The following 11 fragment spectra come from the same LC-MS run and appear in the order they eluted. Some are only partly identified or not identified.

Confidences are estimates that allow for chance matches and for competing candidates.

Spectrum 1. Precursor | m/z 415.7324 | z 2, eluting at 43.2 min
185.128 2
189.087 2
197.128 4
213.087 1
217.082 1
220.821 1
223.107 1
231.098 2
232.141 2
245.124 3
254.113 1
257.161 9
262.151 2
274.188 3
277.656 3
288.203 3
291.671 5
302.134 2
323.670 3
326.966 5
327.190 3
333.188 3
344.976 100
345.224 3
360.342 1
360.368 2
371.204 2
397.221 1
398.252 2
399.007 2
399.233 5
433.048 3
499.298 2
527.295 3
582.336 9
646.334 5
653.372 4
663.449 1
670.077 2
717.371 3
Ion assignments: 274.19 = y2, 345.22 = y3, 499.30 = y5, 646.33 = y6, 323.67 = y6 2+, 717.37 = y7, 185.13 = b2, 257.16 = y2-NH3, 398.25 = y4-H2O, 399.23 = y4-NH3, 582.34 = y6-CH4SO, 291.67 = y6-CH4SO 2+, 653.37 = y7-CH4SO
ID: LAM(+15.99)T(-18.01)AAVR - 0.85
Modifications: oxidation on M3 and dehydration on T4; Calculated monoisotopic mass: 829.4480 Da; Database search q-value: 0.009; Protein's organism: Chlorobaculum tepidum

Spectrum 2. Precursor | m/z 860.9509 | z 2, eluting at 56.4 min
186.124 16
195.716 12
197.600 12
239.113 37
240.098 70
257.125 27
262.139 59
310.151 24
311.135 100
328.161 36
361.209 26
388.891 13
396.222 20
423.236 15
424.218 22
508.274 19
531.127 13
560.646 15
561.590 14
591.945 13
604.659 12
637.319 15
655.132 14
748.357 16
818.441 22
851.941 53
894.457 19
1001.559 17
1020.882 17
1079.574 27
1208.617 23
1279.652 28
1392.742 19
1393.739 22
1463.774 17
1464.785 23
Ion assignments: 262.14 = y2, 361.21 = y3, 508.27 = y4, 637.32 = y5, 894.46 = y7, 1079.57 = y9, 1208.62 = y10, 1279.65 = y11, 1392.74 = y12, 1463.77 = y13, 257.13 = b2, 328.16 = b3, 748.36 = y6-H2O, 239.11 = b2-H2O, 240.10 = b2-NH3, 310.15 = b3-H2O, 311.14 = b3-NH3, 423.24 = b4-H2O, 424.22 = b4-NH3, 851.94 = p-NH3 2+, 186.12 = internal-GK, 1393.74 = y12 isotope, 1464.79 = y13 isotope
ID: QQALAEGKKEEFVDK selected as M+1 - 0.99
Modifications: none; Calculated monoisotopic mass: 1718.8839 Da; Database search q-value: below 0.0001; Protein's organism: Chlorobaculum tepidum

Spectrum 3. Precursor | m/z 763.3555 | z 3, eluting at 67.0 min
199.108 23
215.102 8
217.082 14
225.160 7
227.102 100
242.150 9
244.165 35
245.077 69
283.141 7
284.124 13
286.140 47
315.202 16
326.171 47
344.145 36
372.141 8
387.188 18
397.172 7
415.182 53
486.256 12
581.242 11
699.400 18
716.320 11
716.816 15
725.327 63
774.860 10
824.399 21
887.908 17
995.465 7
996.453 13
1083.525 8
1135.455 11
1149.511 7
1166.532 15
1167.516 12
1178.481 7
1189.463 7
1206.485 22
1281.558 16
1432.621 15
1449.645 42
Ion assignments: 244.17 = y2, 315.20 = y3, 824.40 = y9, 995.47 = y11, 1166.53 = y13, 1281.56 = y14, 1449.65 = y16, 725.33 = y16 2+, 774.86 = y17 2+, 887.91 = y19 2+, 286.14 = b3, 415.18 = b4, 1149.51 = y13-NH3, 1432.62 = y16-NH3, 716.32 = y16-H2O 2+, 716.82 = y16-NH3 2+, 397.17 = b4-H2O, 387.19 = a4, 199.11 = internal-PE-CO, 215.10 = internal-VD, 217.08 = internal-DE-CO, 227.10 = internal-PE, 245.08 = internal-DE, 284.12 = internal-PAN(+0.98), 326.17 = internal-EVP, 344.15 = internal-VDE
ID: AVDEVPEVPAN(+0.98)GNGNGSGNGHAPK - 0.50; else AVDEVPEVPANGNGN(+0.98)GSGNGHAPK - 0.25; else AVDEVPEVPANGN(+0.98)GNGSGNGHAPK - 0.15
These differ only in where the modification sits.
Protein's organism: Chlorobaculum tepidum

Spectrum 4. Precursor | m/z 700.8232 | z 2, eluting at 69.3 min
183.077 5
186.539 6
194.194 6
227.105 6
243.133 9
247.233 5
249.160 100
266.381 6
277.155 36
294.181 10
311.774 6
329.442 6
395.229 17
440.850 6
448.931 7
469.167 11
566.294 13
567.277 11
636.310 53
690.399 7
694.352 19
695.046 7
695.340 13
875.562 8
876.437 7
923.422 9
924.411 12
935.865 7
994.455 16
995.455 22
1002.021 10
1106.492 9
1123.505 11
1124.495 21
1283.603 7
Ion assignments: 294.18 = y2, 395.23 = y3, 566.29 = y5, 694.35 = y7, 924.41 = y9, 1124.50 = y11, 277.16 = b2, 249.16 = a2, 243.13 = internal-LE
ID: YLEAN(+0.98)DGAGNTFK - 0.45; else YLEANDGAGN(+0.98)TFK - 0.40; else YLEANDGAGNTFK selected as M+1 - 0.05
Protein's organism: Chlorobaculum tepidum

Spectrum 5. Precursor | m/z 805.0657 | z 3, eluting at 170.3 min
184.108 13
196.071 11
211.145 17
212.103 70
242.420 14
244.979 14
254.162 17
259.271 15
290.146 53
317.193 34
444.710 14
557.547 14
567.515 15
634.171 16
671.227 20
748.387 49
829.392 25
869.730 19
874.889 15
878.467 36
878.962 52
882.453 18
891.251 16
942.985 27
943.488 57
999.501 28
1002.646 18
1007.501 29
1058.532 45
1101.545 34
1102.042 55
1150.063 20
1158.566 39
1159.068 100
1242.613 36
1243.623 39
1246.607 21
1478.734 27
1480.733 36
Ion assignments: 290.15 = y2, 1242.61 = y10, 748.39 = y12 2+, 878.47 = y14 2+, 942.99 = y15 2+, 1007.50 = y16 2+, 1101.55 = y18 2+, 1158.57 = y19 2+, 212.10 = b2, 1478.73 = y12-NH3, 1150.06 = y19-NH3 2+, 184.11 = a2, 878.96 = y14 2+ isotope, 943.49 = y15 2+ isotope, 1102.04 = y18 2+ isotope, 1159.07 = y19 2+ isotope, 1243.62 = y10 isotope
ID: PNSTEEFLPRPFGIFYVEDR - 0.90
Modifications: none; Calculated monoisotopic mass: 2412.1750 Da; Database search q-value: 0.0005; Protein's organism: Chlorobaculum tepidum

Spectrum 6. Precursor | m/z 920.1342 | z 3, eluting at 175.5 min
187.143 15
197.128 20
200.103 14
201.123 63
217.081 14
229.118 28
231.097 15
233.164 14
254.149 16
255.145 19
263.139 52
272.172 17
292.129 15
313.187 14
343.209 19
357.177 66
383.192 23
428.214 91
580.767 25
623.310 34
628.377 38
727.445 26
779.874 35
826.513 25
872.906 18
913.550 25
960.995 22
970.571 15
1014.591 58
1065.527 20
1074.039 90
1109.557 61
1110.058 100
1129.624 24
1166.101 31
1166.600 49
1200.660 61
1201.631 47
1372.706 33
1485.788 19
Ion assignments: 272.17 = y2, 343.21 = y3, 628.38 = y6, 727.45 = y7, 826.51 = y8, 913.55 = y9, 1014.59 = y10, 1129.62 = y11, 1200.66 = y12, 1372.71 = y14, 1485.79 = y15, 1074.04 = y21 2+, 1109.56 = y22 2+, 1166.10 = y23 2+, 1201.63 = y24 2+, 229.12 = b2, 357.18 = b3, 428.21 = b4, 255.15 = y2-NH3, 1065.53 = y21-NH3 2+, 201.12 = a2, 200.10 = internal-QA, 217.08 = internal-DT, 313.19 = internal-LQA, 1110.06 = y22 2+ isotope, 1166.60 = y23 2+ isotope
ID: DLQAIAPEGVQILGDADTSVVSVVAPR + a calcium ion in place of two protons (+37.947 Da) (site open) - 0.90
Protein's organism: Chlorobaculum tepidum

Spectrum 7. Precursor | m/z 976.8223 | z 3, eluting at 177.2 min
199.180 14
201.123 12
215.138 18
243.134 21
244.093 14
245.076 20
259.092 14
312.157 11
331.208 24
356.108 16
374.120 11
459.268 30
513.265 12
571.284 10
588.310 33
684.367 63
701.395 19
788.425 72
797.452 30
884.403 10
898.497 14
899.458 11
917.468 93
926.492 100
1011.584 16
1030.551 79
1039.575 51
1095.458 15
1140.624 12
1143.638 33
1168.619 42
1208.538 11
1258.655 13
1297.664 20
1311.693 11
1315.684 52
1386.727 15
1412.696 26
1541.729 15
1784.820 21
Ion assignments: 331.21 = y3, 459.27 = y4, 588.31 = y5, 701.40 = y6, 788.43 = y7, 917.47 = y8, 1030.55 = y9, 1143.64 = y10, 1258.66 = y11, 1315.68 = y12, 1386.73 = y13, 684.37 = b6, 797.45 = b7, 926.49 = b8, 1039.58 = b9, 1168.62 = b10, 1297.66 = b11, 1412.70 = b12, 1541.73 = b13, 1784.82 = b16, 571.28 = y5-NH3, 899.46 = y8-H2O, 884.40 = b16-NH3 2+, 199.18 = a2, 898.50 = a8, 1011.58 = a9, 1140.62 = a10, 201.12 = internal-SI, 215.14 = internal-IE-CO, 243.13 = internal-IE, 244.09 = internal-AGD, 245.08 = internal-ED, 259.09 = internal-EE, 356.11 = internal-EED-H2O, 374.12 = internal-EED
ID: IIRDADIEIEEDEAGDLLESIEQGVR selected as M+1 - 0.99
Modifications: none; Calculated monoisotopic mass: 2926.4407 Da; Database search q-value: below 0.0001; Protein's organism: Chlorobaculum tepidum

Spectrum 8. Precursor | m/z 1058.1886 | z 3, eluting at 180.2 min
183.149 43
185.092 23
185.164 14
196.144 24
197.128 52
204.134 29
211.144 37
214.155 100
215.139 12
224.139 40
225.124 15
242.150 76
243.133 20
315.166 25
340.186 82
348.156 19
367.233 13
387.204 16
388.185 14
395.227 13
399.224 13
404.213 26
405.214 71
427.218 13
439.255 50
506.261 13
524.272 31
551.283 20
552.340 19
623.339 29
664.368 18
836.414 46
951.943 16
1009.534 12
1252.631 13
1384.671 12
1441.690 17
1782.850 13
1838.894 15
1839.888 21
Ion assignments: 204.13 = y2, 404.21 = y4, 551.28 = y5, 664.37 = y6, 836.41 = y8, 951.94 = y18 2+, 242.15 = b2, 405.21 = b3, 1384.67 = b25 2+, 315.17 = y3-H2O, 1838.89 = y18-CH4SO, 224.14 = b2-H2O, 225.12 = b2-NH3, 387.20 = b3-H2O, 388.19 = b3-NH3, 1009.53 = b9-H2O, 214.16 = a2, 183.15 = internal-PL-CO, 185.09 = internal-PS, 211.14 = internal-PL, 215.14 = internal-LE-CO, 243.13 = internal-LE, 340.19 = internal-PLE, 348.16 = internal-YPS, 395.23 = internal-PSPL, 399.22 = internal-VIEG, 427.22 = internal-SPLE, 439.26 = internal-PLEV, 524.27 = internal-PSPLE, 552.34 = internal-PLEVI, 623.34 = internal-PSPLEV, 1839.89 = y18-CH4SO isotope
ID: QLYPSPLEVIEGPLMNGM(+15.99)NHVGDLFAEGK selected as M+1 - 0.45; else QLYPSPLEVIEGPLM(+15.99)NGMNHVGDLFAEGK selected as M+1 - 0.40
These differ only in where the modification sits.
Protein's organism: Chlorobaculum tepidum

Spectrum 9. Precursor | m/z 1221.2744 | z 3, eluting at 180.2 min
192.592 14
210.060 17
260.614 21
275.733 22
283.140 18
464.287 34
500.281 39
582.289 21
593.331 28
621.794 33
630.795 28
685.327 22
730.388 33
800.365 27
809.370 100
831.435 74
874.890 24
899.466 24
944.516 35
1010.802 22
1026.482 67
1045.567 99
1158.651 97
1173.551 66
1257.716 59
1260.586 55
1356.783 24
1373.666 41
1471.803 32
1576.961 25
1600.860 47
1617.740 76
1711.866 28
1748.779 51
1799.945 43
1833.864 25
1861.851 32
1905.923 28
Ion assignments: 464.29 = y4, 593.33 = y5, 730.39 = y6, 831.44 = y7, 944.52 = y8, 1045.57 = y9, 1158.65 = y10, 1257.72 = y11, 1356.78 = y12, 1471.80 = y13, 1600.86 = y14, 1799.95 = y16, 500.28 = b4, 1026.48 = b9, 1173.55 = b10, 1260.59 = b11, 630.80 = b11 2+, 1373.67 = b12, 1617.74 = b14, 809.37 = b14 2+, 1748.78 = b15, 874.89 = b15 2+, 1861.85 = b16, 1711.87 = y15-NH3, 621.79 = b11-H2O 2+, 800.37 = b14-H2O 2+, 1833.86 = a16
ID: TELRPQEGDFSIEDMIAQEDVVITITHEGFIK selected as M+1 - 0.99
Modifications: none; Calculated monoisotopic mass: 3659.8029 Da; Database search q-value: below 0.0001; Protein's organism: Chlorobaculum tepidum

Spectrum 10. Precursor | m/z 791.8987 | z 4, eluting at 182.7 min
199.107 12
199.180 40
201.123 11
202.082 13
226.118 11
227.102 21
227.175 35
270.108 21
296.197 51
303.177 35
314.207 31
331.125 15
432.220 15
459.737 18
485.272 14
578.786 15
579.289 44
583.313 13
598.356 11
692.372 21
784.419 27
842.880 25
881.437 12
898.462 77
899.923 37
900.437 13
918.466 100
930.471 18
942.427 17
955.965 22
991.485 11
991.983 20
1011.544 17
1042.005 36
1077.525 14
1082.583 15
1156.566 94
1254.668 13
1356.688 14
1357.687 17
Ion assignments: 303.18 = y2, 432.22 = y3, 579.29 = y4, 692.37 = y5, 918.47 = y7, 459.74 = y7 2+, 842.88 = y14 2+, 955.97 = y16 2+, 991.49 = y17 2+, 1042.01 = y18 2+, 1077.53 = y19 2+, 485.27 = b5, 598.36 = b6, 784.42 = b8, 898.46 = b9, 1011.54 = b10, 1082.58 = b11, 1254.67 = b13, 296.20 = b3-NH3, 881.44 = b9-NH3, 583.31 = b12-H2O 2+, 199.11 = internal-PE-CO, 199.18 = internal-IL-CO, 202.08 = internal-NS, 227.10 = internal-PE, 227.18 = internal-IL, 991.98 = y17 2+ isotope
ID: KLAGDIGENLATAILNATQNSEPEIFEQR, carrying a sodium ion in place of a proton (+21.982 Da) at an undetermined site - 0.90
Protein's organism: Chlorobaculum tepidum

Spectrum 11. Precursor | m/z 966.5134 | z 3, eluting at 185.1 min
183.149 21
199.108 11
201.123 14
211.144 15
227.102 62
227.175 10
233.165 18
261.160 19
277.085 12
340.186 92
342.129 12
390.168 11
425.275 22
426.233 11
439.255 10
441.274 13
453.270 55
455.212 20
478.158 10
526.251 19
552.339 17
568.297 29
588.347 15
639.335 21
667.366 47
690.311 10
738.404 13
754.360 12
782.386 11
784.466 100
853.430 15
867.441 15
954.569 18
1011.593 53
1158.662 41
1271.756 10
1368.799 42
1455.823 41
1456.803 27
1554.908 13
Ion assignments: 588.35 = y6, 784.47 = y8, 954.57 = y10, 1011.59 = y11, 1158.66 = y12, 1271.76 = y13, 1368.80 = y14, 1455.82 = y15, 1554.91 = y16, 478.16 = b4, 690.31 = b6, 390.17 = internal-M(+15.99)EL, 426.23 = internal-PVTGA
ID: SNM(+15.99)ELVAQGVANIVSPLFGGIPVTGAIAR - 0.90
Modifications: oxidation on M3; Calculated monoisotopic mass: 2896.5481 Da; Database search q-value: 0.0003; Protein's organism: Chlorobaculum tepidum

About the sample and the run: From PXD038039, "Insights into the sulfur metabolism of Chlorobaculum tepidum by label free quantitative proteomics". Taxon: Chlorobaculum tepidum TLS. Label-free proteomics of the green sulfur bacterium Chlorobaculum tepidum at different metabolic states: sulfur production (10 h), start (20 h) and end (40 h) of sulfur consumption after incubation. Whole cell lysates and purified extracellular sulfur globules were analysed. Experimental condition: material: whole cell lysate; time: 20 hours post incubation. Peptides were produced with trypsin as the protease. Frag. method: HCD.